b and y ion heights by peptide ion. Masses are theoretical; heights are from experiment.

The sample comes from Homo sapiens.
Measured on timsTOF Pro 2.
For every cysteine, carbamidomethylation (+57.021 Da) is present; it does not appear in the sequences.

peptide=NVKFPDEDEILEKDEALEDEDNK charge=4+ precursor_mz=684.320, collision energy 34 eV
505.225:331 "y4+",594.283:902 "b10++",620.252:669 "y5+"
701.362:583 "b6+",717.815:865 "y12++",749.295:926 "y6+"
774.357:1000 "y13++",830.899:147 "y14++",862.379:129 "y7+"
933.416:613 "y8+",945.431:595 "b8+",1074.474:767 "b9+"
1187.558:528 "b10+"

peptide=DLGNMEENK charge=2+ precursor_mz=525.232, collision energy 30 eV
519.241:1000 "y4+",531.223:924 "b5+",650.281:798 "y5+"
764.324:689 "y6+",821.346:706 "y7+"

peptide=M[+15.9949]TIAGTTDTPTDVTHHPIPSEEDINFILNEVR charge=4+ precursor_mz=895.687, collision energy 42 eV
274.187:809 "y2+",433.212:747 "b4+",517.273:526 "y4+"
559.322:933 "y9++",630.357:526 "y5+",743.441:1000 "y6+"
837.920:416 "y14++",890.509:383 "y7+",896.912:364 "b17++"
908.403:431 "b9+",1004.552:636 "y8+",1110.018:646 "b21++"
1117.636:541 "y9+",1180.106:254 "y20++",1221.530:344 "b12+"
1232.053:435 "b23++",1232.663:469 "y10+",1288.595:545 "b24++"
1336.669:344 "y23++",1419.150:450 "b26++",1545.754:335 "y27++"

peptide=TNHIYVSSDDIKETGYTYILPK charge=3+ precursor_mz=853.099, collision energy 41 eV
244.166:649 "y2+",353.157:836 "b3+",466.241:691 "b4+"
629.304:1000 "b5+",656.861:626 "y11++",728.373:276 "b6+"
751.860:365 "b13++",802.384:860 "b14++",871.946:617 "y15++"
902.437:224 "b8+",915.462:323 "y16++",962.950:645 "b17++"
1046.528:313 "y18++",1055.577:393 "y9+",1157.566:547 "b20++"
1184.620:617 "y10+",1245.575:369 "b11+"

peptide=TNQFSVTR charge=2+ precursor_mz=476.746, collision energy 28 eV
216.098:632 "b2+",276.167:402 "y2+",344.156:537 "b3+"
375.235:344 "y3+",462.267:1000 "y4+",491.225:284 "b4+"
578.257:351 "b5+",609.336:699 "y5+",677.325:301 "b6+"
737.394:821 "y6+",851.437:297 "y7+"

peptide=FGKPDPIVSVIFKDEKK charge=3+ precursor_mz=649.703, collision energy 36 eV
333.192:612 "b3+",427.742:181 "b8++",471.258:1000 "b9++"
519.277:431 "y4+",545.272:478 "b5+",547.316:272 "y9++"
596.850:337 "y10++",642.325:312 "b6+",647.372:272 "y5+"
701.919:453 "y12++",755.409:275 "b7+",794.441:685 "y6+"
807.959:852 "y14++",854.477:290 "b8+",900.998:558 "b16++"
907.525:235 "y7+",941.509:500 "b9+",1006.593:214 "y8+"
1040.578:467 "b10+",1093.625:232 "y9+",1153.662:323 "b11+"
1192.694:518 "y10+",1300.730:279 "b12+",1402.830:138 "y12+"

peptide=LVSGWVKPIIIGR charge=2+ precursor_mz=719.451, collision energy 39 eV
213.160:157 "b2+",345.224:175 "y3+",357.213:243 "b4+"
458.309:189 "y4+",543.293:350 "b5+",571.393:158 "y5+"
642.361:445 "b6+",668.445:1000 "y6+",770.456:282 "b7+"
796.540:946 "y7+",867.509:202 "b8+",895.609:454 "y8+"
980.593:85 "b9+",1081.688:34 "y9+",1093.677:163 "b10+"
1138.709:143 "y10+",1206.761:17 "b11+",1225.742:321 "y11+"
1324.810:138 "y12+"

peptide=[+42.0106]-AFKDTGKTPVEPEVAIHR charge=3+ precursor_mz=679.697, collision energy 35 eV
411.235:464 "y7++",425.262:384 "y3+",446.232:316 "b8++"
496.299:653 "y4+",504.245:260 "b4+",525.291:437 "y9++"
544.293:62 "b10++",573.817:631 "y10++",595.367:421 "y5+"
605.293:406 "b5+",608.814:1000 "b11++",662.314:291 "b6+"
716.899:334 "y13++",721.862:480 "b13++",724.410:238 "y6+"
767.423:393 "y14++",790.409:186 "b7+",806.914:390 "b15++"
821.463:514 "y7+",824.936:576 "y15++",863.457:294 "b16++"
891.457:229 "b8+",950.505:440 "y8+",1049.574:461 "y9+"
1087.578:266 "b10+",1146.627:285 "y10+",1216.621:74 "b11+"
1247.674:118 "y11+"

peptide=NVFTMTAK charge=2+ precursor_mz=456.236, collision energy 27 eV
319.198:1000 "y3+",361.187:527 "b3+",450.238:436 "y4+"
551.286:536 "y5+",698.354:732 "y6+",797.423:396 "y7+"

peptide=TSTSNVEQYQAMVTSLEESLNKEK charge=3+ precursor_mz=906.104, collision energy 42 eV
491.210:348 "b5+",590.278:821 "b6+",639.333:562 "y11++"
688.867:617 "y12++",847.452:293 "y7+",853.935:547 "y15++"
935.467:696 "y16++",976.495:299 "y8+",999.496:333 "y17++"
1064.017:507 "y18++",1170.573:577 "y20++",1176.611:532 "y10+"
1214.089:1000 "y21++",1264.613:448 "y22++",1277.658:328 "y11+"
1376.727:373 "y12+"

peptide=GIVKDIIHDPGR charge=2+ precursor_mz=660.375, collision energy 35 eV
329.193:1000 "y3+",444.220:367 "y4+",513.303:454 "b5+"
581.279:320 "y5+",626.387:450 "b6+",694.363:109 "y6+"
739.471:508 "b7+",807.447:332 "y7+",922.474:163 "y8+"
991.557:415 "b9+",1050.569:128 "y9+",1149.637:275 "y10+"

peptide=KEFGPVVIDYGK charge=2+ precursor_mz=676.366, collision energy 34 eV
258.145:893 "b2+",367.198:1000 "y3+",405.213:705 "b3+"
462.235:711 "b4+",482.225:651 "y4+",595.309:564 "y5+"
658.356:745 "b6+",694.377:416 "y6+",793.445:738 "y7+"
870.508:631 "b8+",890.498:523 "y8+",947.520:658 "y9+"
985.535:591 "b9+",1094.588:611 "y10+",1148.599:409 "b10+"
1205.620:651 "b11+",1223.631:168 "y11+"

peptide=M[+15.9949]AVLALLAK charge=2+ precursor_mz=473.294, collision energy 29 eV
218.150:566 "y2+",219.080:596 "b2+",331.234:1000 "y3+"
431.232:337 "b4+",515.355:645 "y5+",615.353:458 "b6+"
628.439:572 "y6+",727.508:687 "y7+",798.545:735 "y8+"